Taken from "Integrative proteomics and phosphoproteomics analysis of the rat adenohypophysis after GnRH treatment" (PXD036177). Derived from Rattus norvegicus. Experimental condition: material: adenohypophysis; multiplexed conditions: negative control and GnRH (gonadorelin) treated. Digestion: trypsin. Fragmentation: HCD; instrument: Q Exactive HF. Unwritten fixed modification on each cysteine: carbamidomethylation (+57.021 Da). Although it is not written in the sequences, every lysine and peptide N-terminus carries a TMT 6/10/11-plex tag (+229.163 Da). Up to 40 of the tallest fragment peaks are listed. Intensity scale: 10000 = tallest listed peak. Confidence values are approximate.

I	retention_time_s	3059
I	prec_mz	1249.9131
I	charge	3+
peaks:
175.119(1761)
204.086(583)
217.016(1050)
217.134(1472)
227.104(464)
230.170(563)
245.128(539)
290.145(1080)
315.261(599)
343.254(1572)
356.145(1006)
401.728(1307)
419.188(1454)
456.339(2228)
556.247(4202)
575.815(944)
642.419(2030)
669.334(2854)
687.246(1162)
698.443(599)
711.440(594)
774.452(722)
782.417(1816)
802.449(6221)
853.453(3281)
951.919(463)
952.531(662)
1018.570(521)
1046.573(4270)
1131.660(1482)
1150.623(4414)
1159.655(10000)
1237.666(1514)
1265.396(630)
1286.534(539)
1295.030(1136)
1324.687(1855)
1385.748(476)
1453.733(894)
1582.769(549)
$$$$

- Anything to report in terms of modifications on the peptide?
  No reportable modification.

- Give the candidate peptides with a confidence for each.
  IIWCPFIPEESEDCCEESSPTVALLHEDR
Match confidence: 99%

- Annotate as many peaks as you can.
  y1 at 175.119; int. PF-CO at 217.134; int. PE at 227.104; intact tag at 230.170; int. PF at 245.128; y2 at 290.145; a1 at 315.261; b1 at 343.254; int. PEE at 356.145; y3 at 419.188; b2 at 456.339; y4 at 556.247; y10^2 at 575.815; b3 at 642.419; y5 at 669.334; int. PEESED at 687.246; a4 at 774.452; y6 at 782.417; b4 at 802.449; y7 at 853.453; y16^2 at 951.919; y8 at 952.531; a6 at 1018.570; b6 at 1046.573; a7 at 1131.660; y10 at 1150.623; b7 at 1159.655; y11 at 1237.666; y22-NH3^2 at 1286.534; y22^2 at 1295.030; y12 at 1324.687; b9 at 1385.748; y13 at 1453.733; y14 at 1582.769

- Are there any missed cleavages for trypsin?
  Missed sites: 0.